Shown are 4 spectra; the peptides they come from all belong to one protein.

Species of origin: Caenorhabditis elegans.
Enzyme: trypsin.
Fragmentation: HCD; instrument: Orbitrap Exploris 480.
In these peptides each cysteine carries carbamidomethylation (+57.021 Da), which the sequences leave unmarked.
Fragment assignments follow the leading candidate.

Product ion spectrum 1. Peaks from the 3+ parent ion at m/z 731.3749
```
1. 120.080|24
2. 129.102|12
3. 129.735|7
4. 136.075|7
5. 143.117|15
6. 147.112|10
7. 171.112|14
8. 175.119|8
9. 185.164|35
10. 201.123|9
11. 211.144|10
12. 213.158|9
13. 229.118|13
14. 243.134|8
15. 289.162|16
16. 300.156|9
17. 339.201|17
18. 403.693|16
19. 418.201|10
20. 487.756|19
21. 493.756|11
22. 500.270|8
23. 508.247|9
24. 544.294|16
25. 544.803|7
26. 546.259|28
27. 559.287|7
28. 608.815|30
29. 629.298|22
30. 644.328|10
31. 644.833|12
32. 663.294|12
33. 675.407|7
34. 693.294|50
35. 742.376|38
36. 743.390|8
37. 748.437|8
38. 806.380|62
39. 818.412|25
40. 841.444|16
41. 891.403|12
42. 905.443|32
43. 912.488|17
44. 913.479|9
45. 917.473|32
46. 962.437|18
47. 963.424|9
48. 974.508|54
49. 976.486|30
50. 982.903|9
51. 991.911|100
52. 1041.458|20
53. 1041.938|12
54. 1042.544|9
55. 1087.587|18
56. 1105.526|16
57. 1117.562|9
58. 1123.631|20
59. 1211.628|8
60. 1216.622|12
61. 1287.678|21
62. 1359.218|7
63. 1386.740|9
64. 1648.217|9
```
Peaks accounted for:
143.117 → internal-GL-CO
171.112 → internal-GL
175.119 → y1
185.164 → internal-VI-CO
213.158 → internal-VI
243.134 → b2
289.162 → y2
300.156 → internal-GLE
403.693 → y6²⁺
418.201 → y3
487.756 → b9²⁺
508.247 → b4
544.294 → b10²⁺
546.259 → y4
608.815 → b11²⁺
629.298 → y5-CH4SO
644.328 → b12²⁺
644.833 → b12²⁺+i
693.294 → y5
742.376 → y6-CH4SO
806.380 → y6
818.412 → b7
841.444 → y7-CH4SO
905.443 → y7
912.488 → y8-CH4SO
917.473 → b8
974.508 → b9
976.486 → y8
1087.587 → b10
1105.526 → y9
1211.628 → y11-CH4SO
1216.622 → b11
1287.678 → b12
1386.740 → b13
Matches:
#1 ELQHPNVVGLEAVIM(+15.99)QENR - 0.98

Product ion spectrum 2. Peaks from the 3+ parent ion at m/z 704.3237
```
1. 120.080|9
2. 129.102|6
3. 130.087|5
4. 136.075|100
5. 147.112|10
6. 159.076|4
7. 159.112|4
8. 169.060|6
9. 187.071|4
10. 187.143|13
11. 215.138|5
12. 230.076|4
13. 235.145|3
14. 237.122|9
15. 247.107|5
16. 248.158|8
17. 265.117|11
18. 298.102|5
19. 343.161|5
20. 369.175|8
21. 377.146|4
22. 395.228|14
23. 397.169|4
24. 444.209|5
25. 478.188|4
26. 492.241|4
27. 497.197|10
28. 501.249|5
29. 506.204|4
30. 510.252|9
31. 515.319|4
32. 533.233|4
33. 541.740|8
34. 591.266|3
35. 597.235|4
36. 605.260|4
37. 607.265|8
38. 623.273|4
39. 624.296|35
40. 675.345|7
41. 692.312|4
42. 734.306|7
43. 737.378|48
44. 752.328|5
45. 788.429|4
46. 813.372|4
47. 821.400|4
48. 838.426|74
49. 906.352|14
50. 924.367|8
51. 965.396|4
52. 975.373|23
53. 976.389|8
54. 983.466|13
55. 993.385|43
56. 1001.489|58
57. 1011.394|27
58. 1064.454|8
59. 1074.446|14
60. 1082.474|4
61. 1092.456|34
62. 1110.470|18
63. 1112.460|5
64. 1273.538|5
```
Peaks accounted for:
120.080 → imm F
129.102 → y1-H2O
130.087 → y1-NH3
136.075 → imm Y
147.112 → y1
159.076 → a2
169.060 → b2-H2O
187.071 → b2
187.143 → internal-TL-CO
215.138 → internal-TL
230.076 → internal-ND
237.122 → internal-YT-CO
247.107 → internal-YT-H2O
248.158 → y2
265.117 → internal-YT
298.102 → b3-H2O
343.161 → internal-LND
377.146 → internal-NDF
395.228 → y3
397.169 → b4-H2O
444.209 → internal-TLND
478.188 → internal-NDFT
492.241 → y4-H2O
497.197 → b10-H2O²⁺
501.249 → y8²⁺
506.204 → b10²⁺
510.252 → y4
605.260 → b6-H2O
607.265 → y5-NH3
623.273 → b6
624.296 → y5
734.306 → b7-H2O
737.378 → y6
752.328 → b7
813.372 → y14²⁺
821.400 → y7-NH3
838.426 → y7
906.352 → b9-H2O
924.367 → b9
983.466 → y8-H2O
993.385 → b10-H2O
1001.489 → y8
1011.394 → b10
1082.474 → a11
1092.456 → b11-H2O
1110.470 → b11
1273.538 → b12
Matches:
#1 EGEVAHEGDSVYTLNDFTK - 0.99

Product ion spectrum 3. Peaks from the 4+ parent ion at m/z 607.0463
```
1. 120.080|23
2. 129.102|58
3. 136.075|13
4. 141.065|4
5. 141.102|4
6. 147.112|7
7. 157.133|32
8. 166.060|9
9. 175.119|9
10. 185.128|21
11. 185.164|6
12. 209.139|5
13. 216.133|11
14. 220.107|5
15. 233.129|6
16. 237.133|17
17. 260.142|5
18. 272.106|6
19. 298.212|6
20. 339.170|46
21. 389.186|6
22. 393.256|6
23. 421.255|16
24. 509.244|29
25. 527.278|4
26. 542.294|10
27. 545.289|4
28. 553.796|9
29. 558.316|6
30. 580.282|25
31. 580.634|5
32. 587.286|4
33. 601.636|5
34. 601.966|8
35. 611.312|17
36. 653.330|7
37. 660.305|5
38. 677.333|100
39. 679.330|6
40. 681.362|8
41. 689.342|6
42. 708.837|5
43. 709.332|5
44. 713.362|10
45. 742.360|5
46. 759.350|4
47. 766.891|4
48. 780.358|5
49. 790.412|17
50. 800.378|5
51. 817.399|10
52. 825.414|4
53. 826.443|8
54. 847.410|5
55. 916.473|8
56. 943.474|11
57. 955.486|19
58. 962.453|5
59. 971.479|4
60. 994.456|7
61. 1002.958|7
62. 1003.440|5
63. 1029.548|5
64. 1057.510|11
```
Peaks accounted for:
120.080 → imm F
136.075 → imm Y
157.133 → a2
175.119 → y1
185.128 → b2
209.139 → internal-VH-CO
216.133 → internal-SK
237.133 → internal-VH
339.170 → y6²⁺
393.256 → a4
421.255 → b4
509.244 → y4
545.289 → y10-NH3²⁺
553.796 → y10²⁺
580.282 → y5
611.312 → y11²⁺
660.305 → y6-NH3
677.333 → y6
681.362 → b6
790.412 → y7
943.474 → b8
994.456 → y17-NH3²⁺
1002.958 → y17²⁺
1057.510 → b9
Matches:
#1 ALVHPYFDNM(+15.99)DTSKLPAGNYR - 0.99

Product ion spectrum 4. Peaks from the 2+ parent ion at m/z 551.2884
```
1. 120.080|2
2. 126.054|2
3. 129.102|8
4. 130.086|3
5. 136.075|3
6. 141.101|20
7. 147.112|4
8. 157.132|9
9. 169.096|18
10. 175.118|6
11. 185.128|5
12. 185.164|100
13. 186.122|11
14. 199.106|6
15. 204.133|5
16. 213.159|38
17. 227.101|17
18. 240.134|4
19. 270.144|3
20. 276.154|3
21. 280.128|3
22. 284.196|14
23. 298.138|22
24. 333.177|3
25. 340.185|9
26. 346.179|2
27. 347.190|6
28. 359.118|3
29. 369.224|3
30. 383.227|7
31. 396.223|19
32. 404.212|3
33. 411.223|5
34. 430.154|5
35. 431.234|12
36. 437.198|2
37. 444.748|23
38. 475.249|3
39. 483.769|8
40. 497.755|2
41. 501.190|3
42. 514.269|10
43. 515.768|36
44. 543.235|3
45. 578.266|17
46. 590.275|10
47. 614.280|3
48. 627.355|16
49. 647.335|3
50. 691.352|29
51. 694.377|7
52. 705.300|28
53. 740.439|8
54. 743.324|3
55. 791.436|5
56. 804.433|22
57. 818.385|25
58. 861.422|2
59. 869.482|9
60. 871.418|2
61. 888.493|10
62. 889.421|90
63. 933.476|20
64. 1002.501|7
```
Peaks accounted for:
141.101 → a2
169.096 → b2
175.118 → y1
270.144 → a3
280.128 → b3-H2O
298.138 → b3
340.185 → internal-PEI
346.179 → y6²⁺
383.227 → a4
411.223 → b4
431.234 → y4
483.769 → y9-CH4SO²⁺
514.269 → y5-CH4SO
515.768 → y9²⁺
578.266 → y5
627.355 → y6-CH4SO
691.352 → y6
740.439 → y7-CH4SO
804.433 → y7
869.482 → y8-CH4SO
933.476 → y8
Matches:
#1 APEILM(+15.99)GAQR - 0.99

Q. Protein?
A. Cyclin-dependent kinase 1 (cdk-1, P34556).

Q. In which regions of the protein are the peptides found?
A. EGEVAHEGDSVYTLNDFTK (6-24), ELQHPNVVGLEAVIMQENR (75-93), APEILMGAQR (189-198), ALVHPYFDNMDTSKLPAGNYR (306-326).

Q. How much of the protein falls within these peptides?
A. Of the 332 residues in the protein, the peptides cover 69, or 21%.